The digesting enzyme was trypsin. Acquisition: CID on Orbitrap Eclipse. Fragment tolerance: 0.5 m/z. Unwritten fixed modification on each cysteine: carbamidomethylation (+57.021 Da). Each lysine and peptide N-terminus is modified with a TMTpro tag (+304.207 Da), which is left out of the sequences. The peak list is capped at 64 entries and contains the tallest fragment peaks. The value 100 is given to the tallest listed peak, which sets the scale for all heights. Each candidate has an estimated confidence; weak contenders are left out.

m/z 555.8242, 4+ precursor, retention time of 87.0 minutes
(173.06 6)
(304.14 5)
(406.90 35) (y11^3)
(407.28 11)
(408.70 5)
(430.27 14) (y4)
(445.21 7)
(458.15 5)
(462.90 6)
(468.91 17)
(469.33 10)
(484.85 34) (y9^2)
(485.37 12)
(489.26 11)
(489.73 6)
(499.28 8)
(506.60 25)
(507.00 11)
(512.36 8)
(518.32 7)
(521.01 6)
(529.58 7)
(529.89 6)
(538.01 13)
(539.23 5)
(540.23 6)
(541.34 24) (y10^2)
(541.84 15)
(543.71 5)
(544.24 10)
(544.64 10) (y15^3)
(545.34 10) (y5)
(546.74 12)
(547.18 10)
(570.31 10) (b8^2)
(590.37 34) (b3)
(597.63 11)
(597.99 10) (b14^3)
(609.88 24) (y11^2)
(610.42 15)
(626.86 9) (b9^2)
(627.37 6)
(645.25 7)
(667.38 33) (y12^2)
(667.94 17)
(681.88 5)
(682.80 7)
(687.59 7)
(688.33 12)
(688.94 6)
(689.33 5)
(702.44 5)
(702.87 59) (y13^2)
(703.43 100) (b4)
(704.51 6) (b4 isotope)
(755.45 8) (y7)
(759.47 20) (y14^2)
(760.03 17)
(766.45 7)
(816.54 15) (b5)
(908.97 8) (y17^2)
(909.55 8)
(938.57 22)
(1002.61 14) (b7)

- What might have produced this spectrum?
  VGELLADHLGRPLDAALR, probability 99%